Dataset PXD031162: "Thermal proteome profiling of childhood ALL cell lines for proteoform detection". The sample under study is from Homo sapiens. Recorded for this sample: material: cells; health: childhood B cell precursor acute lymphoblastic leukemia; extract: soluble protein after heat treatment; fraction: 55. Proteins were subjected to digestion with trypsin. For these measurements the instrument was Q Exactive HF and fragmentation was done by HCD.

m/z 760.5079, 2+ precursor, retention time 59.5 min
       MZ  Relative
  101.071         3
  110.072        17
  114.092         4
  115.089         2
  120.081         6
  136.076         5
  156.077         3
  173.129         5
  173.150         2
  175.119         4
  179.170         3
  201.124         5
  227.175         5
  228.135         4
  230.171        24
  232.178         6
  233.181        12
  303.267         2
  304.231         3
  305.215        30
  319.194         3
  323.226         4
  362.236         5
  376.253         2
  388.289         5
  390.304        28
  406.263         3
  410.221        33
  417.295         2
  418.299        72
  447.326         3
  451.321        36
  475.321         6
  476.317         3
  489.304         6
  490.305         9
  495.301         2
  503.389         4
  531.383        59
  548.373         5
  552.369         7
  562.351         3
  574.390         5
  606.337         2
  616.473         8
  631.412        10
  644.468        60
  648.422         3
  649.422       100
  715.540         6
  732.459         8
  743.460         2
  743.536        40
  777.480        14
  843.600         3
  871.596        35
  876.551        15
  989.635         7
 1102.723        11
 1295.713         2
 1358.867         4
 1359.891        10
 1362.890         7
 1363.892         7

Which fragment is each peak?
y1 451.32
y2 552.37
y3 649.42
y4 777.48
y5 876.55
y6 989.64
y7 1102.72
b1 418.30
b2 531.38
b3 644.47
b4 743.54
b5 871.60
y3-H2O 631.41
a1 390.30
a2 503.39
a3 616.47
a4 715.54
a5 843.60
int LL 227.18
int VQ 228.14
immonium Q 101.07
tag ion 305.22

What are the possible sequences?
(+304.21)-ILLVQPTK(+304.21)
Probability correct: 99%
Alternatives: -

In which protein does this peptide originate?
Enhancer of rudimentary homolog (ERH, P84090), residues 5 to 12.

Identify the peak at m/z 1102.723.
The ion at m/z 1102.723 is y7, corresponding to the last 7 residues (LLVQPTK), charge 1+.

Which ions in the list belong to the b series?
b1, b2, b3, b4 and b5.